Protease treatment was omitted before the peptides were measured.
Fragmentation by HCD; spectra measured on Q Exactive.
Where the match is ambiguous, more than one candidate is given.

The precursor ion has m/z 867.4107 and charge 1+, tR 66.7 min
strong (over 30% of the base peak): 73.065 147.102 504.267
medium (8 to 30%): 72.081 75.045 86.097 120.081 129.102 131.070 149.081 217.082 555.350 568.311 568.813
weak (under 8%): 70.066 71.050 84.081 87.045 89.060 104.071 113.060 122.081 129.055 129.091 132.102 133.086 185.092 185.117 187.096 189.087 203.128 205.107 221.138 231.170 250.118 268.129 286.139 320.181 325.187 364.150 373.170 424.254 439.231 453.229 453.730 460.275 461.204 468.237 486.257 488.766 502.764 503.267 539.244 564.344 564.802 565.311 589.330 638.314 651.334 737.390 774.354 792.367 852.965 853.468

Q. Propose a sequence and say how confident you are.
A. TDFPSTSI
Estimated probability: 85%
Could also be: SEFPSTSI (10%)

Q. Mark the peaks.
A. 70.066 immonium P | 86.097 immonium L/I | 120.081 immonium F | 132.102 y1 | 189.087 a2 | 217.082 b2 | 268.129 int. PST-H2O | 286.139 int. PST | 320.181 y3 | 364.150 b3 | 373.170 int. PSTS | 461.204 b4 | 486.257 y5-H2O | 504.267 y5 | 651.334 y6

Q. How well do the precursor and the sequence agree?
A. That is an error of +1.5 ppm, since the calculated m/z is 867.4094.

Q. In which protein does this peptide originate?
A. Cyclic AMP-responsive element-binding protein 3-like protein 2 (CREB3L2, Q70SY1), residues 118 to 125.

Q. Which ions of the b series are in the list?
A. b2, b3 and b4.

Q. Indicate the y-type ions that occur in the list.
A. y1, y3, y5 and y6.